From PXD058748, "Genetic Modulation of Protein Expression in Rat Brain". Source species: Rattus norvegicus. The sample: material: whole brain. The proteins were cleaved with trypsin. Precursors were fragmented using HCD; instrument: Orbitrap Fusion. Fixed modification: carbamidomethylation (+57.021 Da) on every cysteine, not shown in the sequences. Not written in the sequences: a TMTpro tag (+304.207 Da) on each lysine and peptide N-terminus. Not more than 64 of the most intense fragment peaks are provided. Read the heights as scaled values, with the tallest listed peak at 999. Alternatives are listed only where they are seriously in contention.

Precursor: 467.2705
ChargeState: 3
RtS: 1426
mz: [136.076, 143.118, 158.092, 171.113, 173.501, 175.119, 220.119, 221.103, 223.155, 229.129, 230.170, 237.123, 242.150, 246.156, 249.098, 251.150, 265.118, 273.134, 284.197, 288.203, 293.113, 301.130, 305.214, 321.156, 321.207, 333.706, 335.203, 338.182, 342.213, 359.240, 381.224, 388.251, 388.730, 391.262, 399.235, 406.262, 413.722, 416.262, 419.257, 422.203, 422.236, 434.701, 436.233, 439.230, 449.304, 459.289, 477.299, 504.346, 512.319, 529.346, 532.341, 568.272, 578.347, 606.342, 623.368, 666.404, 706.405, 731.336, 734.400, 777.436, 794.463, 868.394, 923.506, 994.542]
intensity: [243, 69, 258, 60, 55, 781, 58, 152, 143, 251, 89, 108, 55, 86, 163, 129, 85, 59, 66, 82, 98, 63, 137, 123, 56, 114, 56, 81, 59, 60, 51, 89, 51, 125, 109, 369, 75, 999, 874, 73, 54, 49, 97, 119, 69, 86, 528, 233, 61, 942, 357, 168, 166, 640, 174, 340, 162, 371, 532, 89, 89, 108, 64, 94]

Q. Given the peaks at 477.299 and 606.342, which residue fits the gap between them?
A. They sit 129.043 apart, and that matches glutamate (E) (residue mass 129.043).

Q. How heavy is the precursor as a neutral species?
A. The m/z less the proton mass (1.00728), all multiplied by 3, is 1398.790 Da.

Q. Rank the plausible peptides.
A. TAEQHLGLAR (almost certain)

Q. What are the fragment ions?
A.
mz,ion
416.262,y4
529.346,y5
175.119,y1
606.342,b3
734.400,b4
477.299,b2
406.262,b1
666.404,y6
158.092,y1-NH3
229.129,y2-NH3
578.347,a3
706.405,a4
223.155,HL-CO internal
305.214,cleaved tag
251.150,HL internal
333.706,y6++
399.235,y4-NH3
436.233,b5++
994.542,y9
777.436,y7-NH3
794.463,y7
459.289,b2-H2O
246.156,y2
143.118,LG-CO internal
449.304,a2
284.197,LGL internal
923.506,y8
512.319,y5-NH3
359.240,y3
171.113,LG internal
342.213,y3-NH3
242.150,GLA internal

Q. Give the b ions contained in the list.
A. b1, b2, b3, b4 and b5.